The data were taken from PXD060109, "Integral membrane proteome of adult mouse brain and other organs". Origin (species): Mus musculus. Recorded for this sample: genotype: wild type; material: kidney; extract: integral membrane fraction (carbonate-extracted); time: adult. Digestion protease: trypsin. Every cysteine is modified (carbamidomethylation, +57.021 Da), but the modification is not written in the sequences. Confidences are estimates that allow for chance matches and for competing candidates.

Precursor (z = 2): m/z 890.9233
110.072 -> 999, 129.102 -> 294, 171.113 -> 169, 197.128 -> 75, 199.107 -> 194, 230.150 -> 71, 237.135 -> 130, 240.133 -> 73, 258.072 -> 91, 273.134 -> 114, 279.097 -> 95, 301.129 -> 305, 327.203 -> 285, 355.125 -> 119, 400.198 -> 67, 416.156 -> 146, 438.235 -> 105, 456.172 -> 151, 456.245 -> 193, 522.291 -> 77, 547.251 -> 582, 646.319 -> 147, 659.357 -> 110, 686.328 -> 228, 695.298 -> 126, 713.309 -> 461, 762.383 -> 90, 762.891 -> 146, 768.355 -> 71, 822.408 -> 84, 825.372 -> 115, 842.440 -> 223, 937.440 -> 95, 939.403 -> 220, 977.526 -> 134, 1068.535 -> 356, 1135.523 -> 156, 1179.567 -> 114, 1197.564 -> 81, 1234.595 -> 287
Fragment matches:
  110.072 immonium H
  171.113 internal PT-CO
  197.128 internal PV
  199.107 internal PT
  230.150 internal TK
  237.135 internal VH
  258.072 b(3)
  273.134 internal HY-CO
  279.097 internal YD
  301.129 internal HY
  327.203 internal PTK
  355.125 b(4)
  400.198 internal VHY
  416.156 internal HYD
  456.172 b(5)
  456.245 internal PTKE
  522.291 internal PEPVV
  547.251 y(4)
  646.319 y(5)
  686.328 b(13)++
  695.298 b(7)-H2O
  713.309 b(7)
  762.383 y(13)++
  762.891 y(13)++ isotope
  825.372 b(15)++
  842.440 y(7)
  939.403 b(9)
  1068.535 y(9)
  1135.523 b(11)
  1179.567 y(10)-H2O
  1234.595 b(12)
Best hit: (+27.99)-GGDPTKEPEPVVHYDI, probability 85%
Theoretical neutral mass: 1779.8315 Da
Mass error: +0.3 ppm
Explained intensity: 86%
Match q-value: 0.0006
From protein: NADH dehydrogenase [ubiquinone] 1 beta subcomplex subunit 8, mitochondrial (Ndufb8, Q9D6J5)
Species: Mus musculus
Neutral mass: 1779.832 Da
Residues the ladder does not order: G1-D3, K6-E7, P8-E9, P10-V11, Y14-D15